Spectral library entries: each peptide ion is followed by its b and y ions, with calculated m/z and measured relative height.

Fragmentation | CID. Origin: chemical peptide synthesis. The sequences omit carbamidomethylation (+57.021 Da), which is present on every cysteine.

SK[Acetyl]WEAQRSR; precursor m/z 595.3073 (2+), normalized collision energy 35
175.119:12 y1
258.145:100 b2
262.151:27 y2
273.659:1 y4^2+
287.137:2 b4^2+
309.178:45 y5^2+
373.699:8 y6^2+
386.685:11 b6^2+
418.252:9 y3
444.224:72 b3
464.735:14 b7^2+
466.738:58 y7^2+
508.251:5 b8^2+
546.311:14 y4
551.791:25 y8^2+
573.267:60 b4
617.348:68 y5
644.304:6 b5
746.390:18 y6
772.362:6 b6
928.464:43 b7
932.470:20 y7
1015.496:43 b8

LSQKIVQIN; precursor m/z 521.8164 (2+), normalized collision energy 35
201.123:9 b2
229.142:11 b4^2+
246.145:28 y2
329.182:4 b3
357.729:19 y6^2+
374.203:46 y3
399.248:29 b7^2+
421.758:16 y7^2+
455.790:52 b8^2+
457.277:17 b4
465.274:11 y8^2+
473.272:24 y4
570.361:35 b5
586.356:11 y5
669.429:100 b6
714.451:15 y6
797.488:90 b7
842.509:20 y7
910.572:77 b8
929.541:6 y8

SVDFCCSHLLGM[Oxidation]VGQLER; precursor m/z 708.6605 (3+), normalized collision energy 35
302.135:4 b3
304.162:5 y2
417.246:4 y3
424.718:3 y7^2+
449.203:2 b4
453.229:5 y8^2+
509.771:1 y9^2+
545.304:9 y4
553.723:5 b9^2+
566.313:1 y10^2+
602.326:34 y5
609.234:2 b5
610.265:9 b10^2+
634.843:1 y11^2+
638.776:3 b11^2+
678.359:5 y12^2+
701.394:8 y6
712.294:3 b12^2+
758.374:9 y13^2+
761.828:16 b13^2+
790.339:7 b14^2+
838.389:19 y14^2+
848.429:4 y7
854.368:6 b15^2+
905.451:19 y8
910.910:9 b16^2+
911.923:24 y15^2+
969.437:100 y16^2+
975.431:8 b17^2+
1106.439:2 b9
1219.523:4 b10
1276.545:1 b11

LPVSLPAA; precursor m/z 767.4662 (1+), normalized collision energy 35
258.145:11 y3
310.213:5 b3
371.229:4 y4
397.245:27 b4
458.261:4 y5
510.329:100 b5
607.381:2 b6
654.382:5 y7
678.419:12 b7

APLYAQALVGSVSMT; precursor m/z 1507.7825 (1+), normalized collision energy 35
445.245:3 b4
516.282:1 b5
581.260:1 y6
644.340:15 b6
680.328:2 y7
715.377:16 b7
828.461:33 b8
864.450:2 y9
927.530:100 b9
984.551:37 b10
992.508:3 y10
1063.545:2 y11
1071.583:21 b11
1170.652:45 b12
1226.609:1 y12
1257.684:22 b13
1388.724:52 b14
1436.745:1 y14

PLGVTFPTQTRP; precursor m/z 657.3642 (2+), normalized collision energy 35
211.144:9 b2
268.166:15 b3
272.172:2 y2
350.193:2 y6^2+
367.234:23 b4
373.219:4 y3
423.727:1 y7^2+
468.282:12 b5
501.278:3 y4
552.296:5 y10^2+
599.833:39 b11^2+
602.326:6 y5
608.838:8 y11^2+
615.350:31 b6
699.378:100 y6
712.403:1 b7
813.451:2 b8
846.447:51 y7
941.509:2 b9
947.495:99 y8
1042.557:1 b10
1046.563:7 y9
1103.584:35 y10
1216.668:2 y11

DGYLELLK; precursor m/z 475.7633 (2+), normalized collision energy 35
147.113:12 y1
173.056:8 b2
260.197:16 y2
308.207:14 y5^2+
336.119:20 b3
373.281:18 y3
389.739:24 y6^2+
418.250:3 y7^2+
449.203:13 b4
502.324:62 y4
578.246:5 b5
615.408:100 y5
691.330:9 b6
778.471:33 y6
804.414:21 b7
835.492:6 y7

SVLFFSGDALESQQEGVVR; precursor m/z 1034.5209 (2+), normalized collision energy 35
430.277:19 y4
447.260:3 b4
559.320:17 y5
594.329:3 b5
681.361:3 b6
687.378:24 y6
738.382:9 b7
811.394:9 y15^2+
815.437:17 y7
853.409:10 b8
884.929:22 y16^2+
902.469:100 y8
924.446:16 b9
941.471:17 y17^2+
1144.596:45 y10
1166.573:31 b11
1215.633:26 y11
1253.605:9 b12
1330.660:16 y12
1381.663:7 b13
1387.681:29 y13
1474.713:33 y14
1509.722:12 b14
1621.782:22 y15
1638.765:14 b15
1695.786:3 b16
1768.850:3 y16
1794.854:17 b17
1893.923:14 b18

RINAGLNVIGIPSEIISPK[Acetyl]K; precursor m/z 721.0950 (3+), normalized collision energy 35
317.218:3 y2
414.271:31 y3
419.748:12 b8^2+
428.761:1 y7^2+
476.290:9 b9^2+
501.303:54 y4
504.801:28 b10^2+
512.294:6 b5
520.803:66 y9^2+
561.343:63 b11^2+
577.345:6 y10^2+
605.856:8 y11^2+
609.870:4 b12^2+
614.387:15 y5
625.378:2 b6
653.385:1 b13^2+
662.398:5 y12^2+
711.932:5 y13^2+
727.471:3 y6
739.421:5 b7
768.953:3 y14^2+
774.449:24 b15^2+
830.991:100 b16^2+
838.489:10 b8
856.514:3 y7
874.507:65 b17^2+
943.546:3 y8
951.573:11 b9
1008.595:56 b10
1040.599:80 y9
1121.679:31 b11
1153.683:3 y10
1210.704:11 y11
1323.788:2 y12

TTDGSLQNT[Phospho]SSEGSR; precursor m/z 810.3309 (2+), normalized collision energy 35
262.151:7 y2
318.130:3 b3
319.172:33 y3
375.151:6 b4
448.215:27 y4
459.172:2 y8^2+
462.183:5 b5
523.201:5 y9^2+
535.247:48 y5
575.267:12 b6
579.743:11 y10^2+
622.279:82 y6
623.259:25 y11^2+
703.326:19 b7
709.283:72 y13^2+
759.807:30 y14^2+
817.369:5 b8
917.336:100 y8
998.383:4 b9
1045.395:11 y9
1085.415:3 b10
1158.479:60 y10
1172.447:4 b11
1245.511:12 y11
1301.489:5 b12
1302.532:14 y12
1358.511:1 b13
1417.559:7 y13
1445.543:4 b14